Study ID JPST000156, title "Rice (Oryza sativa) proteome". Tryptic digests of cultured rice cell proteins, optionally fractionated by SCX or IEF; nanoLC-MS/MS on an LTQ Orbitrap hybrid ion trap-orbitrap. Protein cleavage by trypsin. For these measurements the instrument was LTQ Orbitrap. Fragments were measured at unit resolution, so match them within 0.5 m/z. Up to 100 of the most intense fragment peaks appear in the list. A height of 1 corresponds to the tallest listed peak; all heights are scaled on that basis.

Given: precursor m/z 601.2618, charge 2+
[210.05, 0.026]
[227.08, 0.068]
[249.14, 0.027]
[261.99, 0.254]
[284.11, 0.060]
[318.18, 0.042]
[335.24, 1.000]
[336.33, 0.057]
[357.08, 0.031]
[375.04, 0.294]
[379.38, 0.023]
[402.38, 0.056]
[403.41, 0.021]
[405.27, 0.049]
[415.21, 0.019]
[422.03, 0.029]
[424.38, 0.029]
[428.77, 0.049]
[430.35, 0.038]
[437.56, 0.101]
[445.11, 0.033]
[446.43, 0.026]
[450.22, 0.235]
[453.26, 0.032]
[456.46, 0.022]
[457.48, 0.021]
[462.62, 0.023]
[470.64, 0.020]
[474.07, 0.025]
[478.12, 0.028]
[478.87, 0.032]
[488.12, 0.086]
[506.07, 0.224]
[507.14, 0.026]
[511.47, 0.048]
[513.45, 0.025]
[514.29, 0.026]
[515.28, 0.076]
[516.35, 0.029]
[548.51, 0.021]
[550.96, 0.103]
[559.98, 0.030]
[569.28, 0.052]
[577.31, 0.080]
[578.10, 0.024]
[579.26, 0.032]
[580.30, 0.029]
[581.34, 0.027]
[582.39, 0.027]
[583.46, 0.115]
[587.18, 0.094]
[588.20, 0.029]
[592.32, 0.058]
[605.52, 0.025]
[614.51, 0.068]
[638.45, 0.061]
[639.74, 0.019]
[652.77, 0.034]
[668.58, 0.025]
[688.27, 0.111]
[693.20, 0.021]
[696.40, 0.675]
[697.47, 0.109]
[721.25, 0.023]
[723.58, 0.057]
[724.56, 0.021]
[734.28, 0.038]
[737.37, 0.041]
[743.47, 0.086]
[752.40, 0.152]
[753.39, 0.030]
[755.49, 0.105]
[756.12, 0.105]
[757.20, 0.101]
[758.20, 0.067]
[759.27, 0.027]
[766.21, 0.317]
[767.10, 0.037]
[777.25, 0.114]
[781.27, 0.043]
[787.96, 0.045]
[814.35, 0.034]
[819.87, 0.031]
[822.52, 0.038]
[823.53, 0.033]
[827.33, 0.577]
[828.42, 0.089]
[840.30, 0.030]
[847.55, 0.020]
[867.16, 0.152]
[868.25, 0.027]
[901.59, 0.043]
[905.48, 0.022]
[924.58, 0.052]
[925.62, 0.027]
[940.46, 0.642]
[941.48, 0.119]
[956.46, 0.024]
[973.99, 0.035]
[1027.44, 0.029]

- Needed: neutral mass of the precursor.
  The value is 1200.509 Da, the product of (m/z − 1.00728) and 2.

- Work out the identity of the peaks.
  y2+ at 335.24, y3+ at 450.22, y5+ at 696.40, y6+ at 827.33, y7+ at 940.46, y8++ at 550.96, b2+ at 261.99, b3+ at 375.04, b4+ at 506.07, b6+ at 752.40, b7+ at 867.16, b8+ at 1027.44, y4-H2O+ at 579.26, b3-H2O+ at 357.08, b4-H2O+ at 488.12, b5-H2O+ at 587.18, b6-H2O+ at 734.28, b4+ isotope at 507.14, b5-H2O+ isotope at 588.20, y5+ isotope at 697.47, b6+ isotope at 753.39, y6+ isotope at 828.42, b7+ isotope at 868.25, y7+ isotope at 941.48

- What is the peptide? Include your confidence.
  TC(+57.02)LMVFDC(+57.02)R, probability 99%